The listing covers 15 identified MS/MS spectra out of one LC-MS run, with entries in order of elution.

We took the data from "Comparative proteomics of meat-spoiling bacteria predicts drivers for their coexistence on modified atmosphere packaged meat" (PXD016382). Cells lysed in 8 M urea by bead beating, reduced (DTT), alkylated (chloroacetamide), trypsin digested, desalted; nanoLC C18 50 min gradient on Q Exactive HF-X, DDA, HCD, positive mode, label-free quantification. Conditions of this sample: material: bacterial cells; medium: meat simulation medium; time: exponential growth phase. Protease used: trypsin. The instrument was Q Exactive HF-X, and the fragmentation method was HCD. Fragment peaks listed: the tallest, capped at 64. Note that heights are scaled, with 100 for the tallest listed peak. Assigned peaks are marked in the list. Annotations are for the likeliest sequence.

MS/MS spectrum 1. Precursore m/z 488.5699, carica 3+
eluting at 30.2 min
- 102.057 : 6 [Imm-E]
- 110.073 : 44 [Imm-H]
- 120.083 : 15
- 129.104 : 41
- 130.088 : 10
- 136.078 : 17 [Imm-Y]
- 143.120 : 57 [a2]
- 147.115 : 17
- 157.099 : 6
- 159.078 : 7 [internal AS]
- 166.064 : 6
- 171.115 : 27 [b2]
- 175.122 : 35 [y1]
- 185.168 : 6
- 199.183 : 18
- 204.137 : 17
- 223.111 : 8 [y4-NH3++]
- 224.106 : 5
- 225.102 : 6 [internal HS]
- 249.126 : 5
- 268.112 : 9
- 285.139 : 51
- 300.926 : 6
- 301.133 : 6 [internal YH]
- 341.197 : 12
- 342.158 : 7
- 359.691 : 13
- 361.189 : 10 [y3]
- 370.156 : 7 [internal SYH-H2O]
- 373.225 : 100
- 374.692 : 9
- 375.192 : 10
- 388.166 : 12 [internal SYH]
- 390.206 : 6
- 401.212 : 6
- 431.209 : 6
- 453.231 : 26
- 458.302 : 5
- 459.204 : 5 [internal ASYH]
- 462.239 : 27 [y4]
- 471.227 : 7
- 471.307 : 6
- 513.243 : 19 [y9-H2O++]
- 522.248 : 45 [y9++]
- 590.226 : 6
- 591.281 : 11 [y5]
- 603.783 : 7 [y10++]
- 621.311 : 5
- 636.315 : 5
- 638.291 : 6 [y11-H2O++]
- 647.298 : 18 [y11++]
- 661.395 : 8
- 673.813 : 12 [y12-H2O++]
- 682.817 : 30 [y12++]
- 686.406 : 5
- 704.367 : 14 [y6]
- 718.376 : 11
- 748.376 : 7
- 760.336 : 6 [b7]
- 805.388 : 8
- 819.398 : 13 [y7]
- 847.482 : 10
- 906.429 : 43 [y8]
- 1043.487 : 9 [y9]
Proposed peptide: VASYHSDLETADR
Reliability: firm, 99%
Precursor error: +13.0 ppm

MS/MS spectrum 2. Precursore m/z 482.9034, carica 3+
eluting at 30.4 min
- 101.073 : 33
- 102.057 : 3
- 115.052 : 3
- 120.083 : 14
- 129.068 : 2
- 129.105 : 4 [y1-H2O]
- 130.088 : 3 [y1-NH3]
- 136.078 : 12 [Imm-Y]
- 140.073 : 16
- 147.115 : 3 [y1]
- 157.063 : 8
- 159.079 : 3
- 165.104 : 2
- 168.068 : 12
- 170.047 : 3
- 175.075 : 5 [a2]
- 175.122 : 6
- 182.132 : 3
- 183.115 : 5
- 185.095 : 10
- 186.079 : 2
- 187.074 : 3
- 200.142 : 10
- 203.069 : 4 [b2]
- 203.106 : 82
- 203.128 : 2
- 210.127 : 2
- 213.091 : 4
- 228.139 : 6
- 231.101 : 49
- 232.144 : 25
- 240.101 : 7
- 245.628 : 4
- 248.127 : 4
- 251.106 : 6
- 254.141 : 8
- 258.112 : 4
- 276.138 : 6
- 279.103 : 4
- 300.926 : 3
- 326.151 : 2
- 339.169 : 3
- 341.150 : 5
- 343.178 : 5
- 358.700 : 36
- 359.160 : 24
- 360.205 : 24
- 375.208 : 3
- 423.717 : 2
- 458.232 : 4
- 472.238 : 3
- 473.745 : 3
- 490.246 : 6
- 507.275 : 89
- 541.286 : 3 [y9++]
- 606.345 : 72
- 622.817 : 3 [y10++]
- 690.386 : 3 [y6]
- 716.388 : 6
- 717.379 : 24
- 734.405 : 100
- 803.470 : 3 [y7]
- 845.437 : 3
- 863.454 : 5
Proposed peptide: SDYDYLDKDGKK
Reliability: good, 90%
Precursor error: +14.4 ppm
Likely co-fragmented peptide: TEQVFQGR (2+), giving 175.122 [y1]; 231.101 [b2]; 232.144 [y2]; 359.160 [b3]; 360.205 [y3]; 458.232 [b4]; 507.275 [y4]; 606.345 [y5]; 734.405 [y6]

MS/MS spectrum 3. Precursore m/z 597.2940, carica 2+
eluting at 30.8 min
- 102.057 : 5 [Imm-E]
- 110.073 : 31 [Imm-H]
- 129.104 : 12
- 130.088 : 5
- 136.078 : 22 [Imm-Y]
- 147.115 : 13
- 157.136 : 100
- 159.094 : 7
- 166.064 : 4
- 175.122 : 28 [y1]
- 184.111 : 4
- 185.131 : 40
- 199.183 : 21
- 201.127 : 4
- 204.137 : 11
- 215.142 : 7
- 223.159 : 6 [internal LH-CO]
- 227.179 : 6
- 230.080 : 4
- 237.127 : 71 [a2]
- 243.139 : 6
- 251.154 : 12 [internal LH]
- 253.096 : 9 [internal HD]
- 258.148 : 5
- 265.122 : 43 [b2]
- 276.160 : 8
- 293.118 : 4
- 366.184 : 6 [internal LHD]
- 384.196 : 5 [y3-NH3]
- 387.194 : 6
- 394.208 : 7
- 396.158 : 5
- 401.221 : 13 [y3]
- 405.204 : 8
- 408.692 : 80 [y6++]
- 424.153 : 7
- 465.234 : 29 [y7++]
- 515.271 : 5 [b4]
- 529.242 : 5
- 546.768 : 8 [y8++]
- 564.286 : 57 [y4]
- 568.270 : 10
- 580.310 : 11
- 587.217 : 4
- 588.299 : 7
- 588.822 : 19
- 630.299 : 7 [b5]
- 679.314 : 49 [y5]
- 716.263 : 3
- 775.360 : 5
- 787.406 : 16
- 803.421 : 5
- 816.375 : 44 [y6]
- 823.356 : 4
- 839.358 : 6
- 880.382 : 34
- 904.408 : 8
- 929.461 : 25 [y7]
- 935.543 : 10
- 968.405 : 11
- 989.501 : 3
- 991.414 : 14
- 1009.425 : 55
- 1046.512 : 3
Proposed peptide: TYLHDYPER
Reliability: firm, 99%
Precursor error: +18.6 ppm
Protein match: Antibiotic biosynthesis monooxygenase (CKN69_08205, A0A2R7ZZA3)
Protein positions: 17-25
Protein's organism: Carnobacterium divergens

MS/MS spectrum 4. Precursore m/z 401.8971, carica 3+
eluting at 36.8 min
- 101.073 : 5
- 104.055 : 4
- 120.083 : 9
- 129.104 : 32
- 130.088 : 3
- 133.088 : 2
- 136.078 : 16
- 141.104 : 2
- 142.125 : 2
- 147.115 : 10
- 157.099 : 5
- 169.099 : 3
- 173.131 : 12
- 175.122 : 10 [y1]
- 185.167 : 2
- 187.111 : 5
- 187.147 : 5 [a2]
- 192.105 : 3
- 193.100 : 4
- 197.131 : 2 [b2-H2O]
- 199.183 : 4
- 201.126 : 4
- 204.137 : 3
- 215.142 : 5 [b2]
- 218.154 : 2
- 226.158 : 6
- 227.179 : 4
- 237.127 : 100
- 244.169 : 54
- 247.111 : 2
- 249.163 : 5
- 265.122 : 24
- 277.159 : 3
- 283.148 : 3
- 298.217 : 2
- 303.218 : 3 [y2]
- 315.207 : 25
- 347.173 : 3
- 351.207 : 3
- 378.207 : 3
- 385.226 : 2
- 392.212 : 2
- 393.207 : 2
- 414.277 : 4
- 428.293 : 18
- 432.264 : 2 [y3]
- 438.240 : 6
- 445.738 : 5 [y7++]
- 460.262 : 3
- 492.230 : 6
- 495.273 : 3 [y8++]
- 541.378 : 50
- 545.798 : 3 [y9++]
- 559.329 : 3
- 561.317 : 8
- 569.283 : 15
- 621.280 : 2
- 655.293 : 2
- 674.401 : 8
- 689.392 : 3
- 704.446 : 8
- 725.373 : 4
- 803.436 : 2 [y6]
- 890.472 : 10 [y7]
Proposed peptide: ITVSELEEKR
Reliability: good, 90%
Precursor error: +15.6 ppm

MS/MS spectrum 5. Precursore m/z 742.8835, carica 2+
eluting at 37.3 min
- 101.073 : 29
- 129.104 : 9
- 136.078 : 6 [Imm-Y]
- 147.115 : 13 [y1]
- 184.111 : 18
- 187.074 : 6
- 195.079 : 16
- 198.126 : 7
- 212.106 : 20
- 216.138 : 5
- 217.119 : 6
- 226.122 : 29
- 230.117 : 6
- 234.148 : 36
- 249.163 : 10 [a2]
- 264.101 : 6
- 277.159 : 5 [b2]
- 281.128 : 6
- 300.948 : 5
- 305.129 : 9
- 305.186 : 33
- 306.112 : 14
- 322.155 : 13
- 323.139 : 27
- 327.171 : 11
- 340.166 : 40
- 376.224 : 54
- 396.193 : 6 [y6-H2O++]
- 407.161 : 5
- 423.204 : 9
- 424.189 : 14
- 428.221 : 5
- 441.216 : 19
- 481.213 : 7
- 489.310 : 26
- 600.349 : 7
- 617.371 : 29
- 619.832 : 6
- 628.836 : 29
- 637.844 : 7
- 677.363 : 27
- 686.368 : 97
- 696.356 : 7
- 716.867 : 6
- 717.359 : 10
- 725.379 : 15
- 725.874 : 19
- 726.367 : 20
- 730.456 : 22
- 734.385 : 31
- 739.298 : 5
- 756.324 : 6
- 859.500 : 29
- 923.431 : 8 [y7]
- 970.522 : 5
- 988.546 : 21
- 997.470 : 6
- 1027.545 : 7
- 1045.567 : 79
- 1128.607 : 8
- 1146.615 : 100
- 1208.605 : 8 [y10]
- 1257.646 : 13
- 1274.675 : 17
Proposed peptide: IYTALNQDYQQK
Reliability: good, 90%
Precursor error: +14.6 ppm

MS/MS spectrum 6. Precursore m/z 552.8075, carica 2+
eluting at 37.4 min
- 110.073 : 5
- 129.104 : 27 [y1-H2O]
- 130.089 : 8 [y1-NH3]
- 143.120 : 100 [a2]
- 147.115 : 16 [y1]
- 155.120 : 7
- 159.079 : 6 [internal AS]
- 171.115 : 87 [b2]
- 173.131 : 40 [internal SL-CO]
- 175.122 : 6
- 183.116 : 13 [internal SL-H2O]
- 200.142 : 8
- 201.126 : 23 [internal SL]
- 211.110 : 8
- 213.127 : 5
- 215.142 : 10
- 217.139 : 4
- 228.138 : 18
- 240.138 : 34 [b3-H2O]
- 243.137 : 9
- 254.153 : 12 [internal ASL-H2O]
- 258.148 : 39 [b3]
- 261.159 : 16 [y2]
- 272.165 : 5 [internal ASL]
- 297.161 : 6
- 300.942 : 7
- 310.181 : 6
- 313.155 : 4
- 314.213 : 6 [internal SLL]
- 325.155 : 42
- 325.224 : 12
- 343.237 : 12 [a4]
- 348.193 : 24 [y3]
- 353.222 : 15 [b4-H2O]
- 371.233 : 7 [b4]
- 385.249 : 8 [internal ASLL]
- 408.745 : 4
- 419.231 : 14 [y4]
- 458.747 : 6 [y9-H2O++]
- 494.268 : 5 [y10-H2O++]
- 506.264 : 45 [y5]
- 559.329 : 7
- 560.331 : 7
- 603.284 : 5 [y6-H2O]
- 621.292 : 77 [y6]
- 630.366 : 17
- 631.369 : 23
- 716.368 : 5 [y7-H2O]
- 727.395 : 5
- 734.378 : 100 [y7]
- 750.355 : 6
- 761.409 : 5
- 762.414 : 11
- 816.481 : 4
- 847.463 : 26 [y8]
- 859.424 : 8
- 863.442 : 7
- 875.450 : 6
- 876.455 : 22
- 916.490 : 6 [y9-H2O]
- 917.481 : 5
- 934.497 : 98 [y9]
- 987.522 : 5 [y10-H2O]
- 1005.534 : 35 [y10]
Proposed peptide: VASLLDSASNK
Reliability: firm, 99%
Precursor error: +16.5 ppm

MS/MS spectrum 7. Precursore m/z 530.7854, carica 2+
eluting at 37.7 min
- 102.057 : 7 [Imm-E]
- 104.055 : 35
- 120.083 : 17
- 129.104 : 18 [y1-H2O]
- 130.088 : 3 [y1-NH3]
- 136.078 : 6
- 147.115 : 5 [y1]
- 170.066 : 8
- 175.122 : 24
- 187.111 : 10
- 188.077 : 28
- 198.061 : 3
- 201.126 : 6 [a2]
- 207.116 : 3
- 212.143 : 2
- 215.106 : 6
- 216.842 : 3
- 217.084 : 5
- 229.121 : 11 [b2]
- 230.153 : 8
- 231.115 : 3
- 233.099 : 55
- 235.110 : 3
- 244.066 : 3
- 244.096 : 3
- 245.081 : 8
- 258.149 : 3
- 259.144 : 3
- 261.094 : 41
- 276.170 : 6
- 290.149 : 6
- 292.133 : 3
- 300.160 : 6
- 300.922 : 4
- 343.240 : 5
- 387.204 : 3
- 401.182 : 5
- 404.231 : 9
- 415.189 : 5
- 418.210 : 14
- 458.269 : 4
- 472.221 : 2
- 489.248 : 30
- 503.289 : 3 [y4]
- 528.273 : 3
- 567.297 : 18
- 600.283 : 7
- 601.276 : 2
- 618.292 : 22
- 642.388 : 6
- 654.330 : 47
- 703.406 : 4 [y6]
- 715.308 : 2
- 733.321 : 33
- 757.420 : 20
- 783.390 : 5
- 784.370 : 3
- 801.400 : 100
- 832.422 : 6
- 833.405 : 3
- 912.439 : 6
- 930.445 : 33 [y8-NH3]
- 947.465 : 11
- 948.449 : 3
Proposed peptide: IDESIDQIK
Reliability: good, 85%
Competing matches: LEDSLQVEK (speculative, 5%)
More than one peptide fits the precursor and some of the fragments.
Precursor error: +10.8 ppm
Protein match: Aminopeptidase (CKN69_01890, A0A2R7ZYV4)
Protein positions: 87-95
Protein's organism: Carnobacterium divergens
Likely co-fragmented peptide: TKIDALDVDEAQDR (3+), giving 175.122 [y1]; 230.153 [b2]; 290.149 [y2]; 343.240 [b3]; 418.210 [y3]; 458.269 [b4]; 489.248 [y4]; 618.292 [y5]; 642.388 [b6]; 733.321 [y6]; 757.420 [b7]

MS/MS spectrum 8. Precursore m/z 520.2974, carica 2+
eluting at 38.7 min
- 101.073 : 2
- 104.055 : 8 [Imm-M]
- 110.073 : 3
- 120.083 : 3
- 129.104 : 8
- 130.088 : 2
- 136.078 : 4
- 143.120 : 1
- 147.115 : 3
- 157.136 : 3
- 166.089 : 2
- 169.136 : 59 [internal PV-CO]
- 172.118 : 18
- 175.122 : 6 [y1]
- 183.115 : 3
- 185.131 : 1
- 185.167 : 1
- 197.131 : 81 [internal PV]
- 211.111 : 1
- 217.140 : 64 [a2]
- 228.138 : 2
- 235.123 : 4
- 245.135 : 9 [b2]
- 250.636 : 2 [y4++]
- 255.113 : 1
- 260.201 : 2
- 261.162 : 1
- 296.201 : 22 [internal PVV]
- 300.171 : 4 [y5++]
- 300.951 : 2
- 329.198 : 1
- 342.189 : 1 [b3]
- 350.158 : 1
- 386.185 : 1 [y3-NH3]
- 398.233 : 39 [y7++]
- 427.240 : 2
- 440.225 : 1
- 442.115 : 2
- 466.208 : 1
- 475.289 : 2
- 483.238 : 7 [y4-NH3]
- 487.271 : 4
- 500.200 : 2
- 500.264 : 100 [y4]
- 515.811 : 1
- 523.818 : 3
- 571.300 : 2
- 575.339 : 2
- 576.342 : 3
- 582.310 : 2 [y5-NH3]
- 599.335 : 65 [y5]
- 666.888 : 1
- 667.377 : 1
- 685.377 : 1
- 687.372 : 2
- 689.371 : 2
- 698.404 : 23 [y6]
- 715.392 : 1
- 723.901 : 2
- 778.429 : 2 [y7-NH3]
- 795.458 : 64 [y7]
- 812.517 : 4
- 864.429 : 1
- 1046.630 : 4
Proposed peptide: MIPVVPNNR
Reliability: firm, 99%
Precursor error: +15.2 ppm
Protein match: Uncharacterized protein (CKN69_04565, A0A2R8A464)
Protein positions: 337-345
Protein's organism: Carnobacterium divergens

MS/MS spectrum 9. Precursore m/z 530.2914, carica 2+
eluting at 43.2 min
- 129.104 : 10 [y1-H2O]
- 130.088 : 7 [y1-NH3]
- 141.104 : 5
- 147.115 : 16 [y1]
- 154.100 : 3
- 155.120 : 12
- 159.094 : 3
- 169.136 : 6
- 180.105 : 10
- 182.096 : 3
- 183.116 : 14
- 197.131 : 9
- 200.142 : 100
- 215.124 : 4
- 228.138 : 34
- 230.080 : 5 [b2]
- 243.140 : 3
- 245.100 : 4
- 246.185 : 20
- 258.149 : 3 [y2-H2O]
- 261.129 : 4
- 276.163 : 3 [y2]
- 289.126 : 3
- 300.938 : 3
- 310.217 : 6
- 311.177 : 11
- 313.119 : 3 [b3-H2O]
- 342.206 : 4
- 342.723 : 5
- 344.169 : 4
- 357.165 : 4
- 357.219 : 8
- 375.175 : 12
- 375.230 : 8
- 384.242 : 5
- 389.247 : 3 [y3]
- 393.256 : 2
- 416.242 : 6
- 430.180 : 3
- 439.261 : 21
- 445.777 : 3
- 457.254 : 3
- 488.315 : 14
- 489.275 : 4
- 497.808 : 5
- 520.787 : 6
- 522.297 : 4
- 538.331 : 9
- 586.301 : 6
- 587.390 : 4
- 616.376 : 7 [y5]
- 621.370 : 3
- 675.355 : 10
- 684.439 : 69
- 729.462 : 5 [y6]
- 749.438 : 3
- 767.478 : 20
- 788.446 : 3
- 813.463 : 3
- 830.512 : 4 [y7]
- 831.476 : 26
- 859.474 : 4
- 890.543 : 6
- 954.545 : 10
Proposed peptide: DNTINLIEK
Reliability: good, 90%
Precursor error: +7.0 ppm
Protein match: Glycosyltransferase family 2 protein (CKN69_00245, A0A2R7ZXP6)
Protein positions: 41-49
Protein's organism: Carnobacterium divergens
Likely co-fragmented peptide: QAALWDQVK (2+), giving 246.185 [y2]; 489.275 [y4]; 675.355 [y5]; 788.446 [y6]; 859.474 [y7]

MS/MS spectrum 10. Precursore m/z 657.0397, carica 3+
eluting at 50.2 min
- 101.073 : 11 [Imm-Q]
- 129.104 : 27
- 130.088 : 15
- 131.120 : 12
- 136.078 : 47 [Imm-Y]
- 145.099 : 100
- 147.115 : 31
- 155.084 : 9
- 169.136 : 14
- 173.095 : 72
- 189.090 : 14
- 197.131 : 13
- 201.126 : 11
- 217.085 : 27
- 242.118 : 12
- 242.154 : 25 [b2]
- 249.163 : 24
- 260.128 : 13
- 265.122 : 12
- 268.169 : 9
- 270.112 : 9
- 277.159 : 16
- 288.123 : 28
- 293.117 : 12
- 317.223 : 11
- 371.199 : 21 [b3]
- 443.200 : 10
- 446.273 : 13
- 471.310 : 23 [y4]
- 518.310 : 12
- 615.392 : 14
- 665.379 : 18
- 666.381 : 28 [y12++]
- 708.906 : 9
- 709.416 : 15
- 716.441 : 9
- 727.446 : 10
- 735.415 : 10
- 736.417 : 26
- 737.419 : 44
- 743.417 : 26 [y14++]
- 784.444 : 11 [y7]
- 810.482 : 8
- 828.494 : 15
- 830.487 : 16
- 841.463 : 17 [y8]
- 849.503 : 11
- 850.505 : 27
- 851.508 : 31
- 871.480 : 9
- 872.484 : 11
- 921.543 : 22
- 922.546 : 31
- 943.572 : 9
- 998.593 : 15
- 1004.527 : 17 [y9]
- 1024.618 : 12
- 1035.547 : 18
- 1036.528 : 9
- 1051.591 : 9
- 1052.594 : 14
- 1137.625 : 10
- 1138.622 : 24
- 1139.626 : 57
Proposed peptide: LQEIPGITIYGPTDPAKR
Reliability: good, 90%
Precursor error: +14.8 ppm

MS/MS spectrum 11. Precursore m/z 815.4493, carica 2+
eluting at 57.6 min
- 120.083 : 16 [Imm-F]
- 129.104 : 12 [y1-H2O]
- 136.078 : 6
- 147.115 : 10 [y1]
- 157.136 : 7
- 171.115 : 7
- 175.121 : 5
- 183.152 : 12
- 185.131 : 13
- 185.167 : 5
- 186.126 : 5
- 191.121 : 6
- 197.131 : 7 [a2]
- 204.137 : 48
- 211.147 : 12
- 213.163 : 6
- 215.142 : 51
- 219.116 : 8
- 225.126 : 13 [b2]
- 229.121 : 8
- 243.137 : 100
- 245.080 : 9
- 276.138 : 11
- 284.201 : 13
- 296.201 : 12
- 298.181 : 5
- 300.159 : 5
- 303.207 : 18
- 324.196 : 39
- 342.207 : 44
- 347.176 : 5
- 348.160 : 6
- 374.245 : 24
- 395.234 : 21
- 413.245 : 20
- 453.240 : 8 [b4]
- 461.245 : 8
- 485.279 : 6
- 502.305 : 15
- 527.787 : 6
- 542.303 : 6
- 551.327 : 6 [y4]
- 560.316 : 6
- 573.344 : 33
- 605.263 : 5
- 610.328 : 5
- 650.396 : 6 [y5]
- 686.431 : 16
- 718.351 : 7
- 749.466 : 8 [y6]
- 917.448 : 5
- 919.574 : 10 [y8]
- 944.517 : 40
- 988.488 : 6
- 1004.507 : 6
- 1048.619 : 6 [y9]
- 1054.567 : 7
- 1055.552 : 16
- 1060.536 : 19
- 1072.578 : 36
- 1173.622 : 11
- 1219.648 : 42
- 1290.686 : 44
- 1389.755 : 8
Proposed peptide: [Gln->pyro-Glu]-QLLDEEGIVVEFKK
Reliability: good, 90%
Precursor error: +11.0 ppm
Protein match: DhaKLM operon coactivator DhaQ (CKN69_02455, A0A4R9CMS6)
Protein positions: 278-291
Protein's organism: Carnobacterium divergens

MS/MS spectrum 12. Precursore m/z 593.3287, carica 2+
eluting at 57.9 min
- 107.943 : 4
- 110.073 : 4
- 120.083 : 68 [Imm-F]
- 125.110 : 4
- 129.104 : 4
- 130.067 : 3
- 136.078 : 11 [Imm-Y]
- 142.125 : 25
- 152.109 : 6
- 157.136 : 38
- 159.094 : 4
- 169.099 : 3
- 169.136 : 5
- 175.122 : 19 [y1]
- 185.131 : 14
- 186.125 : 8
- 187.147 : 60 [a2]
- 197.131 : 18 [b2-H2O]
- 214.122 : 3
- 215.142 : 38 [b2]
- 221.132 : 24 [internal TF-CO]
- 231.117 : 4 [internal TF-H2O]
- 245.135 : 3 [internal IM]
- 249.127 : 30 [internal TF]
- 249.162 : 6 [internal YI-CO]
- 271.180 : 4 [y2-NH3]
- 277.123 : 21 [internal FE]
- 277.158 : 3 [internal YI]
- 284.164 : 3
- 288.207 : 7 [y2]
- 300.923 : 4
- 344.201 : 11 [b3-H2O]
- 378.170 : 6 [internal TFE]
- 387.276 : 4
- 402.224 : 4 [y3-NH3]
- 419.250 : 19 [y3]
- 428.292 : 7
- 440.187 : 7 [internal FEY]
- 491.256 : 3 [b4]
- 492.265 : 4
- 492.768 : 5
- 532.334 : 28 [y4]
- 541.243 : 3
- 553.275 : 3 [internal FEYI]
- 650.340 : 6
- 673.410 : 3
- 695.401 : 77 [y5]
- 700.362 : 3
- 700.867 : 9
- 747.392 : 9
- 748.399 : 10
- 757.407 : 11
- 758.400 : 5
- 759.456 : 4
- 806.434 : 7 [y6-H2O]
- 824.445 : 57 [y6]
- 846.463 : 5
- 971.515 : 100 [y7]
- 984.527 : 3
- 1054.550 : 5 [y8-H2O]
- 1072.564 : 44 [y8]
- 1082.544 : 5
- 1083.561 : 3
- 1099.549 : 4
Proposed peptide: ITFEYIMLR
Reliability: firm, 99%
Precursor error: +13.9 ppm

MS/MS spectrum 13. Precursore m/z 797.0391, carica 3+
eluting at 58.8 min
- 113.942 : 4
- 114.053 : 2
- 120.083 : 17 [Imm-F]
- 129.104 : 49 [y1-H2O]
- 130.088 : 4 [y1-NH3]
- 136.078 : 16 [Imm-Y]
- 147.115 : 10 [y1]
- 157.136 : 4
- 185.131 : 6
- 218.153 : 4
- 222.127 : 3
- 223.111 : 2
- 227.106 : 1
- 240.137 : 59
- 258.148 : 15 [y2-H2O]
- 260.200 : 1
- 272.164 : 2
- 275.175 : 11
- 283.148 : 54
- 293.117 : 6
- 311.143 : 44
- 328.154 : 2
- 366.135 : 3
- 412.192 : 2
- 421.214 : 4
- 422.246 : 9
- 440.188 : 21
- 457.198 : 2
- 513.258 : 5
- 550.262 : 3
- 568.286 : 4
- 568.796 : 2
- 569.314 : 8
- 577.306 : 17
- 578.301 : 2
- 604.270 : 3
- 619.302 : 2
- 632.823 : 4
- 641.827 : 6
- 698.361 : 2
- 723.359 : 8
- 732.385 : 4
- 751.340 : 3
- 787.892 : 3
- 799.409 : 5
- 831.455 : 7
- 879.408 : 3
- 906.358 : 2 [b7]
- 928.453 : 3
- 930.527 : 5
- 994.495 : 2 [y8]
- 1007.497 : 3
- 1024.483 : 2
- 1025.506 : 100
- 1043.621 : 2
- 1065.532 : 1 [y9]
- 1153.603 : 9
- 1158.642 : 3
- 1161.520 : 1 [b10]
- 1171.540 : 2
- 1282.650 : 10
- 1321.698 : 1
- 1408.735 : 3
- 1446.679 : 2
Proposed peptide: DRDQMMELAAYAFNQEVTEK
Reliability: good, 90%
Precursor error: +9.6 ppm
Likely co-fragmented peptide: IASYDLVVLEDDLK (2+), giving 185.131 [b2]; 260.200 [y2]; 272.164 [b3]; 550.262 [b5]; 619.302 [y5]; 732.385 [y6]; 831.455 [y7]; 930.527 [y8]; 1158.642 [y10]; 1321.698 [y11]; 1408.735 [y12]

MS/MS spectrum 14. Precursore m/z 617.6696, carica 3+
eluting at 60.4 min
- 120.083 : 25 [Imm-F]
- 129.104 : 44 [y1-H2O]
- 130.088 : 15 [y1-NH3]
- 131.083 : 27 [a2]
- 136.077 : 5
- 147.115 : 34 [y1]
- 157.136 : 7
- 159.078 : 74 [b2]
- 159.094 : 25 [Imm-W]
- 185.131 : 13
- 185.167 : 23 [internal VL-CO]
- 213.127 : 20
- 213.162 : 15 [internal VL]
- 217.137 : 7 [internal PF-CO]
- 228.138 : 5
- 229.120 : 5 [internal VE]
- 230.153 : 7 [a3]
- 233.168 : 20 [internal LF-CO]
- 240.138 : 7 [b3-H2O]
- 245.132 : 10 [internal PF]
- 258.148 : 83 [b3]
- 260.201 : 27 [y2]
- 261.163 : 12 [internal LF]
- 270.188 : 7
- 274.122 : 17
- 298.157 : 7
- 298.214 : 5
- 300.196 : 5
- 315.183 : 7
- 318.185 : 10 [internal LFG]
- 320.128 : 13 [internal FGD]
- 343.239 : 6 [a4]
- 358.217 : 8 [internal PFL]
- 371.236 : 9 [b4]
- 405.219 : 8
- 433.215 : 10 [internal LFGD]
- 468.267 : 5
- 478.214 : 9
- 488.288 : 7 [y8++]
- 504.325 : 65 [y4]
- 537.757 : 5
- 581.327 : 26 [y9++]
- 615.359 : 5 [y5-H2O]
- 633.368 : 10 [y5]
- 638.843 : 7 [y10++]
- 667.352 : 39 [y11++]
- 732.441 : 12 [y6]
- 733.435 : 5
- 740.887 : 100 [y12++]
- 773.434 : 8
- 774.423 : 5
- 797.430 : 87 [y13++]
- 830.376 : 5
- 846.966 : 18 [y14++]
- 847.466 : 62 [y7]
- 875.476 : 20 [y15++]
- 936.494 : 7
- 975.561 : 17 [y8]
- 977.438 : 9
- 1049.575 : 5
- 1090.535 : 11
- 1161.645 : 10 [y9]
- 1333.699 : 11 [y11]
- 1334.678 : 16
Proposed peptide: TGVLFGDWKDVEPFLK
Reliability: firm, 99%
Precursor error: +13.8 ppm
Protein match: 2,3,4,5-tetrahydropyridine-2,6-dicarboxylate N-acetyltransferase (dapD, A0A2R8A1P9)
Protein positions: 44-59
Protein's organism: Carnobacterium divergens

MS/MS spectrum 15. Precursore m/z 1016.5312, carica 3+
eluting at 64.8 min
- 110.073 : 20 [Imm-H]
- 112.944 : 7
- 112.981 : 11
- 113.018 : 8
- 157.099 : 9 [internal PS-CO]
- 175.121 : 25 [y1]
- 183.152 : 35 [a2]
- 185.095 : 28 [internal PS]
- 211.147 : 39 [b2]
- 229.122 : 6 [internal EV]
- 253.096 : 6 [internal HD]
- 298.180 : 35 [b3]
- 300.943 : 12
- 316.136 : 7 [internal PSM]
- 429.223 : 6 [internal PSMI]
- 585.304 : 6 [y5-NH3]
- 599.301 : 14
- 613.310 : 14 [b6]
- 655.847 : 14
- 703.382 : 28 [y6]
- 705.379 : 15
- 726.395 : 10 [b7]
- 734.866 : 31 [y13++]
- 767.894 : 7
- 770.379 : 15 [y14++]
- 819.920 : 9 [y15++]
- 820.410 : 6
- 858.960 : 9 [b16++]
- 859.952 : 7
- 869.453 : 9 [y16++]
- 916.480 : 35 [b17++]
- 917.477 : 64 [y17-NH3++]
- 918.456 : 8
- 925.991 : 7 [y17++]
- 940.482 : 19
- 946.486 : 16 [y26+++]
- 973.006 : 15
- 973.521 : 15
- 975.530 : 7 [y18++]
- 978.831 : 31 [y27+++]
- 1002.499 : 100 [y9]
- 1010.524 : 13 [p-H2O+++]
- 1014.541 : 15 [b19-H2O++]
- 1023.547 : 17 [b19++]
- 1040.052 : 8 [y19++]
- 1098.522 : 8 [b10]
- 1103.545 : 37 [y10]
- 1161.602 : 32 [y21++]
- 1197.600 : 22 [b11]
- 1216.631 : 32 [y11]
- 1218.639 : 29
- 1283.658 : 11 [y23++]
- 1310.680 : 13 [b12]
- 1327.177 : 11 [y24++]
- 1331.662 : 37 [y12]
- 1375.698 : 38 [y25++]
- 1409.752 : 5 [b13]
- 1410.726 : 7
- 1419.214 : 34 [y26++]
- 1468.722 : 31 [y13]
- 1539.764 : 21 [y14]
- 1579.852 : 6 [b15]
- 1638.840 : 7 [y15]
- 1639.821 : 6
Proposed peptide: LPSPSMINEEVIVVAHDLTPSDTAQLDR
Reliability: good, 90%
Competing matches: PLSPSMINEEVIVVAHDLTPSDTAQLDR (speculative, 10%)
Two adjacent residues could be the other way round.
Precursor error: +14.3 ppm
Protein match: Phosphoenolpyruvate-protein phosphotransferase (ptsP, A0A5F0N0H4)
Protein positions: 148-175
Protein's organism: Carnobacterium divergens